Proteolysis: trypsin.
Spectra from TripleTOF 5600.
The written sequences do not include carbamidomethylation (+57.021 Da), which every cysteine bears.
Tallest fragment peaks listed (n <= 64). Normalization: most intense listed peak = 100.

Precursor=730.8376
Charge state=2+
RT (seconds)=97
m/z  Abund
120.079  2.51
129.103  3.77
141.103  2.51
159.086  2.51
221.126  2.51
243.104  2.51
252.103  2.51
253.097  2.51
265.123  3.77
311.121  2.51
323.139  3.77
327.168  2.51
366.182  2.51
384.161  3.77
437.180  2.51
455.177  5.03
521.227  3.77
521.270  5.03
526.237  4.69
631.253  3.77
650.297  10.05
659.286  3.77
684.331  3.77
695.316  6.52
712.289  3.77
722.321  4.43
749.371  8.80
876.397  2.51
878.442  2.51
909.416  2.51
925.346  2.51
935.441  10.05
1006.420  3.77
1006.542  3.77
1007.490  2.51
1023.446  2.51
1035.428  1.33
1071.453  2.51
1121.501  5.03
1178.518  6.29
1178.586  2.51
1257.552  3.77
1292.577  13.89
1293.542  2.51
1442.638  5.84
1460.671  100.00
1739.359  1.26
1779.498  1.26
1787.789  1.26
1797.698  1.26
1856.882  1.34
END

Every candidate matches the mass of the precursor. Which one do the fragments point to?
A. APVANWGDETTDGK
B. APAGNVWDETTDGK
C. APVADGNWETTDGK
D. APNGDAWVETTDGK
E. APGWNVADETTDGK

D (APNGDAWVETTDGK).

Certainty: firm, 99%
Labelled peaks: 129.10 -> y1-H2O; 141.10 -> a2; 323.14 -> b4-NH3; 366.18 -> y7-H2O++; 437.18 -> b5-H2O; 650.30 -> y6; 695.32 -> y13++; 722.32 -> parent-NH3++; 749.37 -> y7; 935.44 -> y8; 1023.45 -> b10-H2O; 1121.50 -> y10; 1178.52 -> y11; 1257.55 -> b12; 1292.58 -> y12